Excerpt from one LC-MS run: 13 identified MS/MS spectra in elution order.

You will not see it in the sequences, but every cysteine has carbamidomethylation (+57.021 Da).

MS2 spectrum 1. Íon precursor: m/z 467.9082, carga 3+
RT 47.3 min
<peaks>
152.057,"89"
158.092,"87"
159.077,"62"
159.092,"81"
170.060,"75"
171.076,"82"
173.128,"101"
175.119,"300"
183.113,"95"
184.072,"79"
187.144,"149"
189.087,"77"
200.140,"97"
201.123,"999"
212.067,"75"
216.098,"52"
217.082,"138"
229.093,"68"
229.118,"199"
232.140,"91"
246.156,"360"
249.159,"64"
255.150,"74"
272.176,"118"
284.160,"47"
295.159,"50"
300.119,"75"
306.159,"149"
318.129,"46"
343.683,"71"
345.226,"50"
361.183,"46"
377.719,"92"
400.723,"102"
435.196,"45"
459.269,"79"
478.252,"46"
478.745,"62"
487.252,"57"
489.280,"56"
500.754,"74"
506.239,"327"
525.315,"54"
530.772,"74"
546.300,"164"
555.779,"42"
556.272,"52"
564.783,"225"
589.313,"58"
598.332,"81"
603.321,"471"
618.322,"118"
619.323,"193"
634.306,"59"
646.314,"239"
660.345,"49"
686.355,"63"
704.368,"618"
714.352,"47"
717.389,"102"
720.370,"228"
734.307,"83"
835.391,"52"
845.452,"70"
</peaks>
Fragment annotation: 175.119 -> y1 +R; 246.156 -> y2 +A; 361.183 -> y3 +D; 489.280 -> y4 +K; 618.322 -> y5 +E; 717.389 -> y6 +V; 845.452 -> y7 +Q; 487.252 -> y8^2+ +Q; 530.772 -> y9^2+ +S; 229.093 -> b2 +NN; 158.092 -> y1-NH3; 478.252 -> y8-H2O^2+; 478.745 -> y8-NH3^2+; 212.067 -> b2-NH3
Putative IDs:
#1 NNLSQQVEKDAR: almost certain, 99%
Mods: none
Molecular formula: C56H96N20O22
Error: +1.4 ppm
Source protein: Chromosome partitioning protein ParA (parA, Q5LWF1)
Species: Ruegeria pomeroyi

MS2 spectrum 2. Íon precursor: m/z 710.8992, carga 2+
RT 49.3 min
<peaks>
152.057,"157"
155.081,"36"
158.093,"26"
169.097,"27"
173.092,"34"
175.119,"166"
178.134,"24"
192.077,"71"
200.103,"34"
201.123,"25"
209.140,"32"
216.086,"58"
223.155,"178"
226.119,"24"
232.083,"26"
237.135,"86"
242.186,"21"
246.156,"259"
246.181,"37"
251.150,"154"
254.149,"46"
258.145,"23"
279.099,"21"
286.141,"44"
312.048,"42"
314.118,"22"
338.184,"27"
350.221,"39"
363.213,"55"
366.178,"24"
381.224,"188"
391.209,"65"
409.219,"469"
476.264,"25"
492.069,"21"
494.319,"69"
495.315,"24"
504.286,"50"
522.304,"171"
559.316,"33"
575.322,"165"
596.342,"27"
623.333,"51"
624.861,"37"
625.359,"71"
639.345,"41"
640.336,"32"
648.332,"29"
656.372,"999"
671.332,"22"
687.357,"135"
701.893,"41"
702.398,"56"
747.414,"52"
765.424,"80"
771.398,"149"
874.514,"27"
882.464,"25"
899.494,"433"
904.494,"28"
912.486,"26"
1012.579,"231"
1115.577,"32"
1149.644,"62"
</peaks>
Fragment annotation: 175.119 -> y1 +R; 246.156 -> y2 +A; 559.316 -> y5 +ALE; 656.372 -> y6 +P; 771.398 -> y7 +D; 899.494 -> y8 +K; 1012.579 -> y9 +I; 1149.644 -> y10 +H; 575.322 -> y10^2+; 624.861 -> y11^2+ +V; 173.092 -> b2 +AT; 409.219 -> b4 +VH; 522.304 -> b5 +I; 765.424 -> b7 +KD; 158.093 -> y1-NH3; 639.345 -> y6-NH3; 882.464 -> y8-NH3; 155.081 -> b2-H2O; 254.149 -> b3-H2O; 391.209 -> b4-H2O; 747.414 -> b7-H2O; 381.224 -> a4; 701.893 -> prec-H2O^2+; 169.097 -> internal PA; 201.123 -> internal TV; 209.140 -> internal VH-CO; 223.155 -> internal HI-CO; 237.135 -> internal VH; 242.186 -> internal IK; 251.150 -> internal HI; 338.184 -> internal TVH; 350.221 -> internal VHI; 702.398 -> prec-H2O^2+ iso1
Putative IDs:
#1 ATVHIKDPALEAR: almost certain, 99%
Mods: none
Molecular formula: C62H105N19O19
Error: +0.3 ppm
Source protein: Uncharacterized protein (SPO3431, Q5LMY1)
Species: Ruegeria pomeroyi

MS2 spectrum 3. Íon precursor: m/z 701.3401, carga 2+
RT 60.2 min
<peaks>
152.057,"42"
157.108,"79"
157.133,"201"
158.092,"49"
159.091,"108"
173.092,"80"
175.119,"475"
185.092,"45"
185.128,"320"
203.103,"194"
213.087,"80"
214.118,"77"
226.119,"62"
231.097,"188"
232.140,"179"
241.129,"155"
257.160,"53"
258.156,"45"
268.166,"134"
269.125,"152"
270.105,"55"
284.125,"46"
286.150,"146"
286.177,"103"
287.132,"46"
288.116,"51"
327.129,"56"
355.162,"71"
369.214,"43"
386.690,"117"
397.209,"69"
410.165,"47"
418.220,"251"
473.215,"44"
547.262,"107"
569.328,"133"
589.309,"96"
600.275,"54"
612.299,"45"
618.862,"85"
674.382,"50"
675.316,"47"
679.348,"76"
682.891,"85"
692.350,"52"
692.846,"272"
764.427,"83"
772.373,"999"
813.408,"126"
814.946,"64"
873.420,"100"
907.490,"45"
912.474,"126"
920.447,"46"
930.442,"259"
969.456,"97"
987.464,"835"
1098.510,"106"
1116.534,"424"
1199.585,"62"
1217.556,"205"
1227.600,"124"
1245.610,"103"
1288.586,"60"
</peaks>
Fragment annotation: 175.119 -> y1 +R; 232.140 -> y2 +G; 418.220 -> y3 +W; 547.262 -> y4 +E; 675.316 -> y5 +Q; 772.373 -> y6 +P; 386.690 -> y6^2+; 873.420 -> y7 +T; 930.442 -> y8 +G; 987.464 -> y9 +G; 1217.556 -> y11 +TE; 1288.586 -> y12 +A; 185.128 -> b2 +LA; 286.177 -> b3 +T; 157.108 -> y1-H2O; 158.092 -> y1-NH3; 969.456 -> y9-H2O; 600.275 -> y11-H2O^2+; 268.166 -> b3-H2O; 397.209 -> b4-H2O; 612.299 -> b7-H2O; 157.133 -> a2; 173.092 -> internal AT; 203.103 -> internal TE-CO; 213.087 -> internal TE-H2O; 226.119 -> internal PQ; 231.097 -> internal TE; 355.162 -> internal PQE; 159.091 -> imm(W)
Putative IDs:
#1 LATEGGTPQEWGR: almost certain, 99%
Mods: none
Molecular formula: C60H92N18O21
Error: -2.0 ppm
Source protein: Cytochrome c-type biogenesis protein CycH (cycH, Q5LQY3)
Species: Ruegeria pomeroyi
Looks chimeric with: REPVTTEVWER, 2+, precursor 701.36. Ions: 286.150 -> b2; 589.309 -> y4; 813.408 -> b7; 912.474 -> b8; 920.447 -> y7; 1227.600 -> b10; 1245.610 -> y10

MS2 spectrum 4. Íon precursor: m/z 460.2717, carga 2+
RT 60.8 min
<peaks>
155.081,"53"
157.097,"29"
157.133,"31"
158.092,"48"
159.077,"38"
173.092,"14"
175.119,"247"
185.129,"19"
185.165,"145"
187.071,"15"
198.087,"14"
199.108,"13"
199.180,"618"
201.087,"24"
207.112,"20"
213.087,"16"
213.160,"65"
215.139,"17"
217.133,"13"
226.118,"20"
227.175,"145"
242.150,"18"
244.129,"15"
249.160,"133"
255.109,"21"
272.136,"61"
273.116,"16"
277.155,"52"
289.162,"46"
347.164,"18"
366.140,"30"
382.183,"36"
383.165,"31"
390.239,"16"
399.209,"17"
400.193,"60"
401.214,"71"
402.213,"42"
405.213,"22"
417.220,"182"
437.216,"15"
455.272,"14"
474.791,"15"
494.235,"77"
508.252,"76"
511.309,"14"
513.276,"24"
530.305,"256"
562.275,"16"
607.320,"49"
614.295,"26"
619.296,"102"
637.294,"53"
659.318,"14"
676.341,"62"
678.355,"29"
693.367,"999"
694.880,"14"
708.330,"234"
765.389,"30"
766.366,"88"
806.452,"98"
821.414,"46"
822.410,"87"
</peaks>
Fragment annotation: 175.119 -> y1 +R; 289.162 -> y2 +N; 417.220 -> y3 +Q; 530.305 -> y4 +L; 693.367 -> y5 +Y; 806.452 -> y6 +I; 227.175 -> b2 +LI; 390.239 -> b3 +Y; 158.092 -> y1-NH3; 272.136 -> y2-NH3; 399.209 -> y3-H2O; 400.193 -> y3-NH3; 513.276 -> y4-NH3; 676.341 -> y5-NH3; 199.180 -> a2; 242.150 -> internal LQ; 249.160 -> internal IY-CO; 277.155 -> internal IY; 405.213 -> internal YLQ
Putative IDs:
#1 LIYLQNR: almost certain, 99%
Mods: none
Molecular formula: C42H70N12O11
Error: +0.2 ppm
Source protein: VacJ lipoprotein, putative (SPO3727, Q5LM37)
Species: Ruegeria pomeroyi
Looks chimeric with: VLAEAFDR, 2+, precursor 460.75. Ions: 213.160 -> b2; 437.216 -> y3; 508.252 -> y4; 637.294 -> y5; 708.330 -> y6; 821.414 -> y7

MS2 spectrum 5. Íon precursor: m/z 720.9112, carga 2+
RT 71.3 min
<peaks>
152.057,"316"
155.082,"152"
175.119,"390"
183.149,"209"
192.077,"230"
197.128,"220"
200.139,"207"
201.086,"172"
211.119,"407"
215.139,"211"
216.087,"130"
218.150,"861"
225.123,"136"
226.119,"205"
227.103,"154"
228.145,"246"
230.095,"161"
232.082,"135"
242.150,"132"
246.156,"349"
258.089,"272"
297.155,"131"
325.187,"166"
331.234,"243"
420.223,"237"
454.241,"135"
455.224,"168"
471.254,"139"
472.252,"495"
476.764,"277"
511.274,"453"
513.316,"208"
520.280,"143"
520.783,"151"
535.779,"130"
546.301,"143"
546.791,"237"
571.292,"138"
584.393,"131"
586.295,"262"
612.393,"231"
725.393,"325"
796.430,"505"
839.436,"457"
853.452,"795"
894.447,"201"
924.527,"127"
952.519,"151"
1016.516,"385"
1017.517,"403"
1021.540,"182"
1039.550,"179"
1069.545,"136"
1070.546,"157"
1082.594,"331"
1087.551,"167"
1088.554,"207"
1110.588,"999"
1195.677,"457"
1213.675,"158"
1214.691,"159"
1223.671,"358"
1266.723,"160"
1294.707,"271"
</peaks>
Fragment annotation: 218.150 -> y2 +AK; 331.234 -> y3 +I; 1213.675 -> y12; 228.145 -> b2 +AR; 454.241 -> b4 +PE; 725.393 -> b7 +TGI; 839.436 -> b8 +N; 420.223 -> b8^2+; 952.519 -> b9 +L; 476.764 -> b9^2+; 1039.550 -> b10 +S; 520.280 -> b10^2+; 1110.588 -> b11 +A; 1223.671 -> b12 +I; 1294.707 -> b13 +A; 200.139 -> y2-H2O; 1195.677 -> y12-H2O; 211.119 -> b2-NH3; 1021.540 -> b10-H2O; 511.274 -> b10-H2O^2+; 546.791 -> b11-H2O^2+; 924.527 -> a9; 1082.594 -> a11; 1266.723 -> a13; 227.103 -> internal PE; 520.783 -> b10^2+ iso1
Putative IDs:
#1 ARPETGINLSAIAK: almost certain, 99%
Mods: none
Molecular formula: C62H109N19O20
Error: -1.2 ppm
Source protein: FAD:protein FMN transferase (apbE, Q5LLK1)
Species: Ruegeria pomeroyi
Looks chimeric with: KRVEVPCAEAYGPLNPEAR, 3+, precursor 719.37. Ions: 175.119 -> y1; 246.156 -> y2; 472.252 -> y4; 513.316 -> b4; 586.295 -> y5; 796.430 -> y7; 853.452 -> y8; 1016.516 -> y9; 1069.545 -> b9; 1087.551 -> y10

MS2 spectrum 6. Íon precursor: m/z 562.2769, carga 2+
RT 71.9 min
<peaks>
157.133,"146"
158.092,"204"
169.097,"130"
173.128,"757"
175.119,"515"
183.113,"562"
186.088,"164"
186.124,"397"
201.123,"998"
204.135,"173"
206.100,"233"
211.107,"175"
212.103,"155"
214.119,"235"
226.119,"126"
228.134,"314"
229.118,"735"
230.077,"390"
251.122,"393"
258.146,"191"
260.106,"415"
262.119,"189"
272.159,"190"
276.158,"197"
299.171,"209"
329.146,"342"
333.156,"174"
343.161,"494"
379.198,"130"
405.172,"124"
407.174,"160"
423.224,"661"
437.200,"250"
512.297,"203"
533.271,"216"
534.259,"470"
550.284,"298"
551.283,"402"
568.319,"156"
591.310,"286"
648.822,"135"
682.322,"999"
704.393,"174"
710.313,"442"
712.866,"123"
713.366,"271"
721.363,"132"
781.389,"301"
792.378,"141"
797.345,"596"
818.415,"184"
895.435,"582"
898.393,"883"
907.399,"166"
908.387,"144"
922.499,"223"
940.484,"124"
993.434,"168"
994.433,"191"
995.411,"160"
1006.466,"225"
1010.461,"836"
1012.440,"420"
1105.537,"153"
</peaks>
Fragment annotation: 276.158 -> y2 +EK; 423.224 -> y3 +F; 551.283 -> y4 +Q; 682.322 -> y5 +M; 781.389 -> y6 +V; 895.435 -> y7 +N; 1010.461 -> y8 +D; 229.118 -> b2 +ID; 343.161 -> b3 +N; 258.146 -> y2-H2O; 533.271 -> y4-H2O; 534.259 -> y4-NH3; 333.156 -> y5-NH3^2+; 993.434 -> y8-NH3; 211.107 -> b2-H2O; 201.123 -> a2; 329.146 -> internal DNV; 407.174 -> internal MQF; 994.433 -> y8-NH3 iso1
Putative IDs:
#1 IDNVMQFEK: almost certain, 99%
Mods: none
Molecular formula: C49H78N12O16S
Error: +1.2 ppm
Source protein: COQ9 C-terminal domain-containing protein (SPO0230, Q5LX28)
Species: Ruegeria pomeroyi

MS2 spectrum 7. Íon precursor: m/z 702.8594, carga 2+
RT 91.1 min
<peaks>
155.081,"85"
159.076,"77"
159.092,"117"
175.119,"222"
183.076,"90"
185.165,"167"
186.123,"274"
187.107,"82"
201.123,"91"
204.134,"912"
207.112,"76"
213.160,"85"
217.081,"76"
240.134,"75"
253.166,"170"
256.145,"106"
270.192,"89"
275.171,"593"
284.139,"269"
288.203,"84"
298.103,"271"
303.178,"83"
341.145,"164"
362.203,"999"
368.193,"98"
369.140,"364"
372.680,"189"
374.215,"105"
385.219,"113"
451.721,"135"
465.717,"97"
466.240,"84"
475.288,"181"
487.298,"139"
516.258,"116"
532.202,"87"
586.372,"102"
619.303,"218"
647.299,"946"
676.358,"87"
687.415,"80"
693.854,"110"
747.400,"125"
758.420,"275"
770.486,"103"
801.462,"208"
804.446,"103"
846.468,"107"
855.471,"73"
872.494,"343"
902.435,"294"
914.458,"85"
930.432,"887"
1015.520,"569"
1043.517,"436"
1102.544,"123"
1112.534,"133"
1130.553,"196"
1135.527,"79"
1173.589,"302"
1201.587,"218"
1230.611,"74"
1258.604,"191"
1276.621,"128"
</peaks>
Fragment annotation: 204.134 -> y2 +GK; 275.171 -> y3 +A; 362.203 -> y4 +S; 475.288 -> y5 +I; 758.420 -> y7 +PW; 1135.527 -> y10 +DMM; 270.192 -> b2 +LR; 385.219 -> b3 +D; 516.258 -> b4 +M; 647.299 -> b5 +M; 372.680 -> b6^2+ +P; 930.432 -> b7 +W; 465.717 -> b7^2+; 1043.517 -> b8 +I; 1130.553 -> b9 +S; 1201.587 -> b10 +A; 1258.604 -> b11 +G; 186.123 -> y2-H2O; 187.107 -> y2-NH3; 253.166 -> b2-NH3; 368.193 -> b3-NH3; 1112.534 -> b9-H2O; 619.303 -> a5; 902.435 -> a7; 1015.520 -> a8; 1173.589 -> a10; 1230.611 -> a11; 693.854 -> prec-H2O^2+; 159.076 -> internal SA; 201.123 -> internal IS; 256.145 -> internal PW-CO; 284.139 -> internal PW; 159.092 -> imm(W)
Putative IDs:
#1 LRDMMPWISAGK: almost certain, 99%
Mods: none
Molecular formula: C62H101N17O16S2
Error: -0.8 ppm
Source protein: Ketol-acid reductoisomerase (NADP(+)) (ilvC, Q5LTP7)
Species: Ruegeria pomeroyi

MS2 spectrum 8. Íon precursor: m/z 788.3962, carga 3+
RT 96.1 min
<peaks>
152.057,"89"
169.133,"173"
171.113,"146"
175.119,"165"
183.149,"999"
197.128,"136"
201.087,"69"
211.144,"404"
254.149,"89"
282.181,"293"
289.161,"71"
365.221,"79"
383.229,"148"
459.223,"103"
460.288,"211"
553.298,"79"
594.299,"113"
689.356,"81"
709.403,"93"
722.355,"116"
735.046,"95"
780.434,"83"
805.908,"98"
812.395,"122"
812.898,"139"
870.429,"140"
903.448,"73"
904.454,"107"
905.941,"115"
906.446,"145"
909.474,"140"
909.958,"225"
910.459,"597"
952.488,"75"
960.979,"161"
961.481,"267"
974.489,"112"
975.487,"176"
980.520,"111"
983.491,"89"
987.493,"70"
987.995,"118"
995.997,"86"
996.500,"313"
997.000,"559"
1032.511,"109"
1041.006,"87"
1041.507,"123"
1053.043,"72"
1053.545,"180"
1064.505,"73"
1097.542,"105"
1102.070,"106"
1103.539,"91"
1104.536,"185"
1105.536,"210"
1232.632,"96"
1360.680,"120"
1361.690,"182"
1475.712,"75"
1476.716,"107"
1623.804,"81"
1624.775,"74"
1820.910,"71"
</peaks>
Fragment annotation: 175.119 -> y1 +R; 289.161 -> y3 +GG; 594.299 -> y6 +AAY; 722.355 -> y7 +Q; 1064.505 -> y10 +DNL; 709.403 -> b7; 780.434 -> b8 +A; 909.474 -> b9 +E; 980.520 -> b10 +A; 1623.804 -> b16-H2O; 1624.775 -> b16-NH3; 812.898 -> b16-NH3^2+
Putative IDs:
#1 RVAEGPVAEAFTADNLQAAYGGR: highly likely, 90%
Mods: none
Molecular formula: C102H159N31O34
Error: +0.1 ppm
Source protein: Manganese ABC transporter, ATP-binding protein (sitB, Q5LN47)
Species: Ruegeria pomeroyi

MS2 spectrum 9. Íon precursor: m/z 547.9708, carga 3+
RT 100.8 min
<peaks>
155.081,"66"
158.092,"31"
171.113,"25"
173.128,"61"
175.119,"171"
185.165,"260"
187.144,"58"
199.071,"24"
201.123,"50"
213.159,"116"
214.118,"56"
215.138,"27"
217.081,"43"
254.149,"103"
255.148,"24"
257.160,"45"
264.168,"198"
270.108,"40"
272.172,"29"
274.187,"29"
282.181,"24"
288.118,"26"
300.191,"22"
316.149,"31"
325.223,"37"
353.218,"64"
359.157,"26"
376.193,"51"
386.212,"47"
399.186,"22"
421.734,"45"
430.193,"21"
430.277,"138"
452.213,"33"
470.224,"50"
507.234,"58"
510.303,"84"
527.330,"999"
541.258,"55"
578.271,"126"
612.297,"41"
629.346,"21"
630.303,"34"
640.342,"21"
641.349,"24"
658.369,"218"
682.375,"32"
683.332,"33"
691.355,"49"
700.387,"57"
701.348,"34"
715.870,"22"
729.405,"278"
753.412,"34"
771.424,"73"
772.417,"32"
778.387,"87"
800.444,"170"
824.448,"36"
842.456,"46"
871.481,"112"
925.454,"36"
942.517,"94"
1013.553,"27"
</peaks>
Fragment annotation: 175.119 -> y1 +R; 274.187 -> y2 +V; 430.277 -> y4 +GV; 527.330 -> y5 +P; 264.168 -> y5^2+; 658.369 -> y6 +M; 729.405 -> y7 +A; 800.444 -> y8 +A; 871.481 -> y9 +A; 942.517 -> y10 +A; 1013.553 -> y11 +A; 213.159 -> b2 +IV; 300.191 -> b3 +S; 629.346 -> b6 +LDT; 700.387 -> b7 +A; 771.424 -> b8 +A; 842.456 -> b9 +A; 158.092 -> y1-NH3; 257.160 -> y2-NH3; 510.303 -> y5-NH3; 641.349 -> y6-NH3; 282.181 -> b3-H2O; 682.375 -> b7-H2O; 753.412 -> b8-H2O; 824.448 -> b9-H2O; 185.165 -> a2; 155.081 -> internal PG; 173.128 -> internal SL-CO; 199.071 -> internal DT-H2O; 201.123 -> internal SL; 214.118 -> internal AAA; 217.081 -> internal DT; 254.149 -> internal PGV; 270.108 -> internal DTA-H2O; 288.118 -> internal DTA; 316.149 -> internal SLD; 353.218 -> internal PGVV; 359.157 -> internal DTAA
Putative IDs:
#1 IVSLDTAAAAAMPGVVR: almost certain, 99%
Mods: none
Molecular formula: C71H124N20O22S
Error: -0.9 ppm
Source protein: Carbon monoxide dehydrogenase, large subunit (coxL-1, Q5LT95)
Species: Ruegeria pomeroyi

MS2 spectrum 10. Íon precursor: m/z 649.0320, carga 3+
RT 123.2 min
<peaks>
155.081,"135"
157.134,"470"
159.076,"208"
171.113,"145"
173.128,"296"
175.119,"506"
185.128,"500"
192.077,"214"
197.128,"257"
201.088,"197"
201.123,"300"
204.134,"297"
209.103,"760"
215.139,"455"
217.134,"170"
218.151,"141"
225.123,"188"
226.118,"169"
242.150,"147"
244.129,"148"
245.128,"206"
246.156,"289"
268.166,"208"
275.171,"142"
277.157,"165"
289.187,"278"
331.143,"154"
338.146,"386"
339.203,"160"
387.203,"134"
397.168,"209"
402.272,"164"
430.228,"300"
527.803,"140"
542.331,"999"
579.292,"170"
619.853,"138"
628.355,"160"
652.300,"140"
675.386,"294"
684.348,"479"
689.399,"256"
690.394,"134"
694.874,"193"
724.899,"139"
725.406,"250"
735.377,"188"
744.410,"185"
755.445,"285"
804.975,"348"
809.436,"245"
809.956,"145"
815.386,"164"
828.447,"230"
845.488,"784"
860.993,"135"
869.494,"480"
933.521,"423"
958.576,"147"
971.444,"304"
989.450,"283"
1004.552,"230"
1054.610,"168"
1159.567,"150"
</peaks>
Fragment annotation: 204.134 -> y2 +GK; 275.171 -> y3 +A; 542.331 -> y6 +PGL; 689.399 -> y7 +F; 933.521 -> y9 +PF; 1004.552 -> y10 +A; 185.128 -> b2 +LA; 828.447 -> b8; 157.134 -> a2; 242.150 -> internal GLA; 268.166 -> internal PGL; 339.203 -> internal PGLA
Putative IDs:
#1 LAESALDKIAPFFPGLAGK: highly likely, 90%
Mods: none
Molecular formula: C92H145N21O25
Error: +1.1 ppm
Source protein: Glycerol-3-phosphate dehydrogenase (glpD, Q5LVH0)
Species: Ruegeria pomeroyi

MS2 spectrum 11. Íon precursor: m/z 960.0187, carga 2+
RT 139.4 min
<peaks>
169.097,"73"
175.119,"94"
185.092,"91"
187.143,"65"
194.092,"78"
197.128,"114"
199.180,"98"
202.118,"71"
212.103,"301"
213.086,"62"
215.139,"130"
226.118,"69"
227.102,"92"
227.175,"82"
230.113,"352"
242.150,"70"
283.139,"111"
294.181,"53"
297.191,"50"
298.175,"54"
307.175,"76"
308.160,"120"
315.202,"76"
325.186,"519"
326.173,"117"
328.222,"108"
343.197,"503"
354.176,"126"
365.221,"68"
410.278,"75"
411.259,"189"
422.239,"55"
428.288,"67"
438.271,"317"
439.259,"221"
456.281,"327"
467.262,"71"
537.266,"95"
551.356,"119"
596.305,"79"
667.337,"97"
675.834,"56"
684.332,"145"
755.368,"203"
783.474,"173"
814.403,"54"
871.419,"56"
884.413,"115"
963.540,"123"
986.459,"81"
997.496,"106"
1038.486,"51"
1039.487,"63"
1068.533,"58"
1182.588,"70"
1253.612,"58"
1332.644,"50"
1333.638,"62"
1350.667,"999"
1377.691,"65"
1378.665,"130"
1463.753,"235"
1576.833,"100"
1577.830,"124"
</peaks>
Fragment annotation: 294.181 -> y2 +FK; 365.221 -> y3 +A; 537.266 -> y5 +GD; 684.332 -> y6 +F; 755.368 -> y7 +A; 884.413 -> y8 +E; 997.496 -> y9 +L; 1068.533 -> y10 +A; 1253.612 -> y12 +AN; 1350.667 -> y13 +P; 675.834 -> y13^2+; 1463.753 -> y14 +L; 1576.833 -> y15 +I; 230.113 -> b2 +QT; 343.197 -> b3 +I; 456.281 -> b4 +I; 1332.644 -> y13-H2O; 1333.638 -> y13-NH3; 212.103 -> b2-H2O; 213.086 -> b2-NH3; 325.186 -> b3-H2O; 326.173 -> b3-NH3; 438.271 -> b4-H2O; 439.259 -> b4-NH3; 551.356 -> b5-H2O; 202.118 -> a2; 315.202 -> a3; 428.288 -> a4; 169.097 -> internal PA; 187.143 -> internal TI-CO; 197.128 -> internal TI-H2O; 199.180 -> internal II-CO; 215.139 -> internal TI; 227.175 -> internal II; 283.139 -> internal PAN; 328.222 -> internal TII; 354.176 -> internal PANA; 467.262 -> internal PANAL; 596.305 -> internal PANALE; 1577.830 -> y15 iso1
Putative IDs:
#1 QTIILPANALEAFGDAFK: almost certain, 99%
Mods: none
Molecular formula: C89H139N21O26
Error: +1.5 ppm
Source protein: SPFH domain/band 7 family protein (SPO2617, Q5LQ79)
Species: Ruegeria pomeroyi

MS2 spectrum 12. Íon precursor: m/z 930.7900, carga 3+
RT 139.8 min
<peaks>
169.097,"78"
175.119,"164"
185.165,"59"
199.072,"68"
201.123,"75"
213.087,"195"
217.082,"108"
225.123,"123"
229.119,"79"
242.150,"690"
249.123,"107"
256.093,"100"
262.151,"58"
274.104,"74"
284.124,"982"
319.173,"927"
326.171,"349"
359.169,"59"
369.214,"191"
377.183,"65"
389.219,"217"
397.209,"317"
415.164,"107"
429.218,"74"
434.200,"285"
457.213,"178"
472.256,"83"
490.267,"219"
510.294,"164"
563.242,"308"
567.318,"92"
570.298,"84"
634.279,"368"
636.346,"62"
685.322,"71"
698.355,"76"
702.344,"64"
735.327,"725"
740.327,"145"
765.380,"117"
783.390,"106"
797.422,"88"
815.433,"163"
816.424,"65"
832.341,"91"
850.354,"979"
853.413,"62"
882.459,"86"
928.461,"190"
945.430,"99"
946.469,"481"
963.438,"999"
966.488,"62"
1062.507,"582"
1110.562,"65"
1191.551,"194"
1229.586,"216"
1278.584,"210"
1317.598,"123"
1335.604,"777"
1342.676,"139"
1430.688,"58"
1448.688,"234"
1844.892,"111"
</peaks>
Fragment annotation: 175.119 -> y1 +R; 262.151 -> y2 +S; 319.173 -> y3 +G; 434.200 -> y4 +D; 563.242 -> y5 +E; 634.279 -> y6 +A; 735.327 -> y7 +T; 850.354 -> y8 +D; 963.438 -> y9 +L; 1062.507 -> y10 +V; 1191.551 -> y11 +E; 1278.584 -> y12 +S; 1335.604 -> y13 +G; 1448.688 -> y14 +L; 1844.892 -> y18; 242.150 -> b2 +IQ; 389.219 -> b3 +F; 490.267 -> b4 +T; 702.344 -> b6 +PD; 815.433 -> b7 +L; 946.469 -> b8 +M; 1229.586 -> b11 +PAD; 1342.676 -> b12 +I; 832.341 -> y8-H2O; 945.430 -> y9-H2O; 1317.598 -> y13-H2O; 1430.688 -> y14-H2O; 225.123 -> b2-NH3; 472.256 -> b4-H2O; 570.298 -> b5-NH3; 685.322 -> b6-NH3; 797.422 -> b7-H2O; 928.461 -> b8-H2O; 169.097 -> internal PA; 199.072 -> internal SE-H2O; 201.123 -> internal DL-CO; 213.087 -> internal PD; 217.082 -> internal SE; 229.119 -> internal DL; 249.123 -> internal FT; 256.093 -> internal GSE-H2O; 274.104 -> internal GSE; 284.124 -> internal PAD; 326.171 -> internal PDL; 359.169 -> internal QFT-H2O; 377.183 -> internal QFT; 397.209 -> internal PADI; 415.164 -> internal MPAD; 457.213 -> internal PDLM; 510.294 -> internal PADIL; 567.318 -> internal PADILG
Putative IDs:
#1 IQFTPDLMPADILGSEVLDTAEDGSR: almost certain, 99%
Mods: none
Molecular formula: C120H192N30O44S
Error: +1.9 ppm
Source protein: ATPase, MoxR family (SPO0139, Q5LWU6)
Species: Ruegeria pomeroyi

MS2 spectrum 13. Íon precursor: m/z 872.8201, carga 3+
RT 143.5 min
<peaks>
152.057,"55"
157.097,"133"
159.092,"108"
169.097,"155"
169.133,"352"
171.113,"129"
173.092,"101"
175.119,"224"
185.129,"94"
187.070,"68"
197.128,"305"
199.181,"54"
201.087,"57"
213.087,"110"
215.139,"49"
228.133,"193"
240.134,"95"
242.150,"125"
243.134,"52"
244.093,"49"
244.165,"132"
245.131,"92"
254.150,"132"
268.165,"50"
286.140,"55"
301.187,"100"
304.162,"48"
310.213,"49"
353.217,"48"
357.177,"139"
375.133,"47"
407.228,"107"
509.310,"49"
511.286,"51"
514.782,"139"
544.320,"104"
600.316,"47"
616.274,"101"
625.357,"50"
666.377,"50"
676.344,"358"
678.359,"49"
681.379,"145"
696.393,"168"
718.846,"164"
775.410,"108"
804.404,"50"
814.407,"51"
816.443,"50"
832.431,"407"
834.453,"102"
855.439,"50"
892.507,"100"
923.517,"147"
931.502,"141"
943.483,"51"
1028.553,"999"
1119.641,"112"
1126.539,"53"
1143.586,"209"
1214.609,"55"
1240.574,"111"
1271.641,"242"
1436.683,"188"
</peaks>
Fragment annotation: 175.119 -> y1 +R; 304.162 -> y2 +E; 676.344 -> y6; 775.410 -> y7 +V; 832.431 -> y8 +G; 931.502 -> y9 +V; 1028.553 -> y10 +P; 514.782 -> y10^2+; 1143.586 -> y11 +D; 1214.609 -> y12 +A; 1271.641 -> y13 +G; 157.097 -> b2 +GV; 228.133 -> b3 +A; 509.310 -> b6 +PAL; 923.517 -> b10; 1119.641 -> b12 +PV; 169.097 -> internal AP; 169.133 -> internal PV-CO; 171.113 -> internal VA; 185.129 -> internal AL; 187.070 -> internal AD; 197.128 -> internal PV; 213.087 -> internal DP; 215.139 -> internal LT; 240.134 -> internal APA; 242.150 -> internal LGA; 243.134 -> internal EL; 244.093 -> internal GAD; 245.131 -> internal LM; 254.150 -> internal PVG; 268.165 -> internal VAP; 310.213 -> internal PVI; 353.217 -> internal APAL; 357.177 -> internal LGAD; 625.357 -> internal PALTEL
Putative IDs:
#1 GVAPALTELAPVILGADPVGVGALMER: almost certain, 99%
Mods: none
Molecular formula: C117H198N30O35S
Error: +1.1 ppm
Source protein: Mandelate racemase/muconate lactonizing enzyme (SPO1595, Q5LT19)
Species: Ruegeria pomeroyi

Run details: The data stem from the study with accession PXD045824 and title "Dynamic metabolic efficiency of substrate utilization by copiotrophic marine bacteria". The study covers Alteromonas macleodii and Ruegeria pomeroyi DSS-3. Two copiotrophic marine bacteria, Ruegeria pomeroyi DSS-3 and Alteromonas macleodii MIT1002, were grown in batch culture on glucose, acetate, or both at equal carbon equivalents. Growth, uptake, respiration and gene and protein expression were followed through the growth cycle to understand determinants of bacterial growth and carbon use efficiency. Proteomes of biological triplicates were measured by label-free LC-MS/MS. The sample: strain: DSS-3; material: cells; medium: glucose + acetate. Peptides were produced with trypsin as the protease. Acquisition was done on Orbitrap Fusion.